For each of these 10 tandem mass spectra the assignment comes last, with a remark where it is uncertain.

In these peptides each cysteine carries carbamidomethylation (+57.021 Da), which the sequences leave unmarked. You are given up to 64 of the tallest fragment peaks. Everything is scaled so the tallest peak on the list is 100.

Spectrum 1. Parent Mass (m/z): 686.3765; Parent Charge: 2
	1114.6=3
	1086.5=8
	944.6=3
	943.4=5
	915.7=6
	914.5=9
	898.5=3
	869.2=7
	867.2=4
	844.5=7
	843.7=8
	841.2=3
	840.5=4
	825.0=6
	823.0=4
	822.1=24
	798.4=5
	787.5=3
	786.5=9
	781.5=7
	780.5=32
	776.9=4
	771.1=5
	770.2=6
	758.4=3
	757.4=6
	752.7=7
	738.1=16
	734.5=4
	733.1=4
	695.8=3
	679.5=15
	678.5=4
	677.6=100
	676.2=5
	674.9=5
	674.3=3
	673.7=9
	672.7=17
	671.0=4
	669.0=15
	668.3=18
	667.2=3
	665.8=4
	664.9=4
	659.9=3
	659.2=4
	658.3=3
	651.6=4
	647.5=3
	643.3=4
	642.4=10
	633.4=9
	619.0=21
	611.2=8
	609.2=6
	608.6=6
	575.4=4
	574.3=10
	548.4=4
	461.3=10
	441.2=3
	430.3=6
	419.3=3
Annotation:
  461.3 y4+
  574.3 y5+ +L
  786.5 y7+ +VI
  914.5 y8+ +Q
  1114.6 y10+ +TV
  798.4 b7+
  441.2 b4-NH3+
  668.3 b6-NH3+
  780.5 b7-H2O+
  430.3 a4+
  677.6 precursor-H2O++
  575.4 y5+ isotope
  787.5 y7+ isotope
  915.7 y8+ isotope
Best hit: QETVQVILGEQK (0.70)

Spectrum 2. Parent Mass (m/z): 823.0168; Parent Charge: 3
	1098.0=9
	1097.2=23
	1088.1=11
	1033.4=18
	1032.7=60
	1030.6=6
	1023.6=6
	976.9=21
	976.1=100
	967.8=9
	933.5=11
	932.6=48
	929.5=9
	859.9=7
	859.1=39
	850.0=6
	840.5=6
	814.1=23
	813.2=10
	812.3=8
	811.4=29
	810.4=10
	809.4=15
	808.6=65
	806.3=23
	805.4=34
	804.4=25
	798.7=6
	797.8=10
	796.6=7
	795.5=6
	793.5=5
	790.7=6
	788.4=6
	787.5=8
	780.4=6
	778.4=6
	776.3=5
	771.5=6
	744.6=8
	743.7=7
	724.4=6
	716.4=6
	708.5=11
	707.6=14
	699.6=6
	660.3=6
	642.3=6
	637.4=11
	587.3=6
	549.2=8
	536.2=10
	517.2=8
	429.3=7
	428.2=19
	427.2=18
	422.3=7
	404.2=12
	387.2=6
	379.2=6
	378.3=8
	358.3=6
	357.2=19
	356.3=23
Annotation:
  536.2 y4+
  716.4 y12++
  808.6 y14++ +PS
  859.1 y15++ +T
  932.6 y16++ +F
  976.1 y17++ +S
  1032.7 y18++ +L
  1097.2 y19++ +E
  404.2 b3+ +CNE
  517.2 b4+ +L
  587.3 b5-NH3+
Best hit: CNELSFTPSSEGEQEHVMEEK (0.90)
Theoretical neutral mass: 2466.0315 Da | Bond coverage: 8 of 20

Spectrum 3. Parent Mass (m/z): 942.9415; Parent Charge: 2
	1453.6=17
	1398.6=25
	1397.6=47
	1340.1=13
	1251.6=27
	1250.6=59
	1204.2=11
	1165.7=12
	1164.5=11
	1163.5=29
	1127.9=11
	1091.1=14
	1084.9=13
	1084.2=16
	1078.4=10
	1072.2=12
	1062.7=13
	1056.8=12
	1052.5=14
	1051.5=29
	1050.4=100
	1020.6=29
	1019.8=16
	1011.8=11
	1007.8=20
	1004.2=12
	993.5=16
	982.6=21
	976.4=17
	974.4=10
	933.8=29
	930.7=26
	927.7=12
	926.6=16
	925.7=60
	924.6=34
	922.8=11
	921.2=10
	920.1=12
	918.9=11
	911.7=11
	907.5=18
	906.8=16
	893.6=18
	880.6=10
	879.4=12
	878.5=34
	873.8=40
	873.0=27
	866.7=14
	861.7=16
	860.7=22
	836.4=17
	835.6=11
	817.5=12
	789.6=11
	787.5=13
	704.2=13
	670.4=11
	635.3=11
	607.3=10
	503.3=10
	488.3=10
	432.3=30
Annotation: none made
Best hit: no reliable match

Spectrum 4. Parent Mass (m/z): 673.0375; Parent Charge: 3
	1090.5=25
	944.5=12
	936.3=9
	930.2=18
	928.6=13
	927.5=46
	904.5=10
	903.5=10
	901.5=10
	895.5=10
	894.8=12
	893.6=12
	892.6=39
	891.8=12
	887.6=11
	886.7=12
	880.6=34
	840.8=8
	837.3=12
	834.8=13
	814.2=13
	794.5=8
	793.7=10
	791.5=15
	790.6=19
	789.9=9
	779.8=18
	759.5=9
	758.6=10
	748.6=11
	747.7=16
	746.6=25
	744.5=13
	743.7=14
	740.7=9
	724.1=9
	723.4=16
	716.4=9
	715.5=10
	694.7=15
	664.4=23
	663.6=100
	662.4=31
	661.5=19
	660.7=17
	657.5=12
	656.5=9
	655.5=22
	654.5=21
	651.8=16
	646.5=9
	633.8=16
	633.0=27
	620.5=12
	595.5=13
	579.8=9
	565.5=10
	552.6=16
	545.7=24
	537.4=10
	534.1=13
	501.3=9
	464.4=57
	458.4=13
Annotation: none made
Best hit: none found

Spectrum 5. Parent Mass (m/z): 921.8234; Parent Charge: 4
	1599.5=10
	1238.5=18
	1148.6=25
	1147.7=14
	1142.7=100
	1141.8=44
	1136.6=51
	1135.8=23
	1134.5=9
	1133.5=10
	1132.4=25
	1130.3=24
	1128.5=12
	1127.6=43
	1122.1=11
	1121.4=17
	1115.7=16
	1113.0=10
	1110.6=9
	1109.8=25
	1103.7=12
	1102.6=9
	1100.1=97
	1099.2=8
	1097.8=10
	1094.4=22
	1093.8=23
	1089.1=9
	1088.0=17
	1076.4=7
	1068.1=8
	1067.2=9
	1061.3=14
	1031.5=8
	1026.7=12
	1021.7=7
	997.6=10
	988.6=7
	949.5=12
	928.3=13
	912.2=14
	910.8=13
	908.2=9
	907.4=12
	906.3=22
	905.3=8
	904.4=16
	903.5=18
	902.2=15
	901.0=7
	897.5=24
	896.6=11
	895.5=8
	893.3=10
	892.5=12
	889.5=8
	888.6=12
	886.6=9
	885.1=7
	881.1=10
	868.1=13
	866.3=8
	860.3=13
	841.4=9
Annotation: none made
Best hit: no confident match

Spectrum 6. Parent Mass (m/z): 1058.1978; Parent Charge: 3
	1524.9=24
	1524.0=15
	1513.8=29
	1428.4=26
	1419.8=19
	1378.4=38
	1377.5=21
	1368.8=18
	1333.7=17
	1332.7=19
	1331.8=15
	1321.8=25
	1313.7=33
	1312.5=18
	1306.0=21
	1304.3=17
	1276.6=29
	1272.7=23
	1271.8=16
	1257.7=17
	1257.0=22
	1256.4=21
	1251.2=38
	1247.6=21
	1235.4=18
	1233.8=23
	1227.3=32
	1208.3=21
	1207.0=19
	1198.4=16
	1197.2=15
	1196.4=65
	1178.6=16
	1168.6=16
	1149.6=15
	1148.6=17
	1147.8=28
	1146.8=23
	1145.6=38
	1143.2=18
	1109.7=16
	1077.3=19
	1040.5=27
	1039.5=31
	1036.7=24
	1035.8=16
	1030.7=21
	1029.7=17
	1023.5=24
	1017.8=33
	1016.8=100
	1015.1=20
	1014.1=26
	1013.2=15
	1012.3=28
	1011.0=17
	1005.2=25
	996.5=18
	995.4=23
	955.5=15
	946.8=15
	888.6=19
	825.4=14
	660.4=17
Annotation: none made
Best hit: not identified

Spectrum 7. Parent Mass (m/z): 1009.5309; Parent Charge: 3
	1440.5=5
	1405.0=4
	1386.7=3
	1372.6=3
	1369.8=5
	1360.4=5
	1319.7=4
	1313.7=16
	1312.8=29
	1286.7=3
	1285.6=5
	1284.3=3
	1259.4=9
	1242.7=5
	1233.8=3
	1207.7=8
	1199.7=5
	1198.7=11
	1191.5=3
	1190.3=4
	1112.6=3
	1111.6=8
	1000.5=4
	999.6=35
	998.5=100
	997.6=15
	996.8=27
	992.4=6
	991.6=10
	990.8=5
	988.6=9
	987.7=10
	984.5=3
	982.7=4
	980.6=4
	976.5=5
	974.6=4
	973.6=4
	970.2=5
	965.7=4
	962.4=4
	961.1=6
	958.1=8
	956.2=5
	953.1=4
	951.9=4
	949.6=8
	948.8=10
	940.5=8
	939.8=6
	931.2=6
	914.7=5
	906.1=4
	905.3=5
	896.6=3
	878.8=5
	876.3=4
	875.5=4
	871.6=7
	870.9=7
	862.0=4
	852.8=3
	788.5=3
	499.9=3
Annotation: none made
Best hit: not identified

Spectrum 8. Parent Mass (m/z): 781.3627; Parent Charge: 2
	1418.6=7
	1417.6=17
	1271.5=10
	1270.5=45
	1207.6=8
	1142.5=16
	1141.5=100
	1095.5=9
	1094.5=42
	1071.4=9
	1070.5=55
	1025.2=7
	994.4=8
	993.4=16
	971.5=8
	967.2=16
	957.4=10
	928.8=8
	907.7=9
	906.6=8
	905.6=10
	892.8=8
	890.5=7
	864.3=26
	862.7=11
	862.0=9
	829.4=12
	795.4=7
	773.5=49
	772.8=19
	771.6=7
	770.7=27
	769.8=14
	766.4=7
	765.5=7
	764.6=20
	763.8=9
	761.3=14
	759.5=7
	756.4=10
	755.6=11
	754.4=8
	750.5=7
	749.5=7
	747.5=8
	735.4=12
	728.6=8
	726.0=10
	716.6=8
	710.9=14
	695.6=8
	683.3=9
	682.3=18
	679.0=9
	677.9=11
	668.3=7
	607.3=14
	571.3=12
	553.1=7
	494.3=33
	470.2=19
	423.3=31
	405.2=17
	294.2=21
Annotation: none made
Best hit: unassigned

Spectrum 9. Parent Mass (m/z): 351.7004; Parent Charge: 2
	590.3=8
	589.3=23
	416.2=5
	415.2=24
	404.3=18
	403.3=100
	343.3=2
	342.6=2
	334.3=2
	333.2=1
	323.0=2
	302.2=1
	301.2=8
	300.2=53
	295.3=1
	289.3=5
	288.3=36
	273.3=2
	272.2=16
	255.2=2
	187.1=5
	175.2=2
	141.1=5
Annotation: none made
Best hit: unassigned

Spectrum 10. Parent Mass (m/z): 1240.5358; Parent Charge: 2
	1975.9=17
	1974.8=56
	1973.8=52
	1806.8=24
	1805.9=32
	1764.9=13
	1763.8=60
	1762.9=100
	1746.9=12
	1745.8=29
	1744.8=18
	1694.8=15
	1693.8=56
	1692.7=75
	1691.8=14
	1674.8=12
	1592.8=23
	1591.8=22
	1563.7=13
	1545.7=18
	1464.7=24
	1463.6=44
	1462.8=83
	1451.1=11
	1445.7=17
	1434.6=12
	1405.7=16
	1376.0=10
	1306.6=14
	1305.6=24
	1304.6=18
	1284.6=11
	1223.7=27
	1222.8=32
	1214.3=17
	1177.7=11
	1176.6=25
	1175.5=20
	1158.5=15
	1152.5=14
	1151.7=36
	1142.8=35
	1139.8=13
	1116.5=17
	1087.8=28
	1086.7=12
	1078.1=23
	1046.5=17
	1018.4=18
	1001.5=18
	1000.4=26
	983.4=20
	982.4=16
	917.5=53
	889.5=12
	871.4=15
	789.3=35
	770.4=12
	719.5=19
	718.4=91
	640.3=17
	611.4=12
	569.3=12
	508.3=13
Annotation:
  508.3 y4+
  718.4 y6+ +PI
  789.3 y7+ +A
  917.5 y8+ +K
  1046.5 y9+ +E
  1405.7 y12+ +TEE
  1462.8 y13+ +G
  1591.8 y14+ +E
  1692.7 y15+ +T
  1805.9 y16+ +L
  1086.7 b21++
  1445.7 y13-NH3+
  1674.8 y15-H2O+
  770.4 b8-NH3+
  871.4 b9-NH3+
  1000.4 b10-NH3+
  1545.7 b15-NH3+
  1744.8 b17-NH3+
  1158.5 b12-NH3+ or y10-NH3+
  1175.5 y10+ or b12+
  1304.6 y11+ or b13+
  719.5 y6+ isotope
  1001.5 b10-NH3+ isotope
  1463.6 y13+ isotope
  1592.8 y14+ isotope
  1693.8 y15+ isotope
  1806.8 y16+ isotope
Best hit: TTNGDNALTEGTEEEKAPIAEEC selected as M+1 (0.90)
Theoretical neutral mass: 2478.0704 Da | Bond coverage: 11 of 22

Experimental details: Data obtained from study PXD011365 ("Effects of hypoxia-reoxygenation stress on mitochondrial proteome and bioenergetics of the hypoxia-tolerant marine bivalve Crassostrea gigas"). Sample source (organism): Magallana gigas. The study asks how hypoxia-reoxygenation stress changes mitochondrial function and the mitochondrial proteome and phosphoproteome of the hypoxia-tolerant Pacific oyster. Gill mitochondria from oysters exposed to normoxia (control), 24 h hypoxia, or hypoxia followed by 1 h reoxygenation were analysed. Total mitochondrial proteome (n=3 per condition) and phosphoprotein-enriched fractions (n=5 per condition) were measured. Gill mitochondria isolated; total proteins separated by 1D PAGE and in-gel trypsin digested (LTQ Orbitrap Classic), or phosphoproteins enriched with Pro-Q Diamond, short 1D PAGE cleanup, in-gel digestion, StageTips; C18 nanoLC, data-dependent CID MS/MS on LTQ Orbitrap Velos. Digestion of the proteins employed trypsin. MS2 resolution: low (0.5 m/z tolerance).